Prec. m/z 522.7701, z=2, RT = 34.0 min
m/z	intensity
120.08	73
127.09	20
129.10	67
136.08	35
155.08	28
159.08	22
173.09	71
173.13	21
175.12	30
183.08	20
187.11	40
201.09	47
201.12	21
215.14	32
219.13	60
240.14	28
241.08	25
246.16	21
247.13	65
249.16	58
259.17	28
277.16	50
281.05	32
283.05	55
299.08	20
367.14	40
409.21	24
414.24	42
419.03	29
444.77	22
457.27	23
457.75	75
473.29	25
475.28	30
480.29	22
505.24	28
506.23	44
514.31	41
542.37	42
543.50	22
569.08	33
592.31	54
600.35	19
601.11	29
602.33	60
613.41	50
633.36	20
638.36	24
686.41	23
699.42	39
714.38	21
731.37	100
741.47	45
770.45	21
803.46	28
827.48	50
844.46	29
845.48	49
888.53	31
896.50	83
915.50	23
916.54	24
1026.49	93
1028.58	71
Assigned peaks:
ion	m/z
y(1) +R	175.12
y(2) +A	246.16
y(4) +QV	473.29
y(5) +E	602.33
y(6) +E	731.37
y(7) +I	844.46
y(8) +A	915.50
b(2) +EA	201.09
b(2)-H2O	183.08
a(2)	173.09
Likeliest peptide: EAIEEQVAR
Confidence in the match: confident, 99%
Modified residues: none
Elemental formula: C43H73N13O17
Theoretical neutral mass: 1043.5247 Da
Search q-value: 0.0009
Protein match: OTU domain-containing protein 5 (OTUD5, Q96G74)
Position in protein: 396-404
Order taken from the database: Q6-V7

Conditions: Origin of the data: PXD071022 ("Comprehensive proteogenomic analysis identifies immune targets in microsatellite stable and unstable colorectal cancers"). The sample originates from Homo sapiens. Recorded for this sample: material: primary tumor tissue (colon); clinical group: colorectal adenocarcinoma; extract: HLA class I peptides (W6/32 immunoprecipitation). Data were acquired on peptides that had not been treated with a protease. Acquisition was done on Orbitrap Ascend.